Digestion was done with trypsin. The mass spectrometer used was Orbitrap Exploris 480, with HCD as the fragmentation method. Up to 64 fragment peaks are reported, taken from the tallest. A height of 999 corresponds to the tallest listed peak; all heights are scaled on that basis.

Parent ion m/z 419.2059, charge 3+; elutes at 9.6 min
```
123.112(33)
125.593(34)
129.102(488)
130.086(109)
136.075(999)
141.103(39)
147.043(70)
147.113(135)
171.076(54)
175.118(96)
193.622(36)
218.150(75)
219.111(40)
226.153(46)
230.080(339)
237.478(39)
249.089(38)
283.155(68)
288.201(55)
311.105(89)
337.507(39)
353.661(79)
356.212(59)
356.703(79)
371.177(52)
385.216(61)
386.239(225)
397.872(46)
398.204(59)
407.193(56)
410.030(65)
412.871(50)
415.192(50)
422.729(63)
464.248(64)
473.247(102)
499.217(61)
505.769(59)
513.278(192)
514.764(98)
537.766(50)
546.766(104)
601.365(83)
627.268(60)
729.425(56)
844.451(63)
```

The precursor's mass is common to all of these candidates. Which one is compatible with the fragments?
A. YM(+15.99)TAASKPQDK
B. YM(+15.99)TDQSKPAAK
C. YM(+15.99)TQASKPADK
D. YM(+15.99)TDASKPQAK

Result: B, YM(+15.99)TDQSKPAAK. Matched b and y ions by option: 6 for A, 11 for B, 6 for C and 8 for D.

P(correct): 0.99
Fragment matches: 147.113 [y1+ +K], 218.150 [y2+ +A], 386.239 [y4+ +PA], 193.622 [y4++], 601.365 [y6+ +SK], 729.425 [y7+ +Q], 844.451 [y8+ +D], 422.729 [y8++], 473.247 [y9++ +T], 546.766 [y10++ +M(+15.99)], 311.105 [b2+ +YM(+15.99)], 129.102 [y1-H2O+], 130.086 [y1-NH3+], 356.212 [y7-H2O++], 356.703 [y7-NH3++], 464.248 [y9-H2O++], 537.766 [y10-H2O++], 397.872 [precursor-CH4SO+++], 226.153 [int. KP], 249.089 [int. M(+15.99)T], 136.075 [immonium Y], 398.204 [precursor-CH4SO+++ 13C]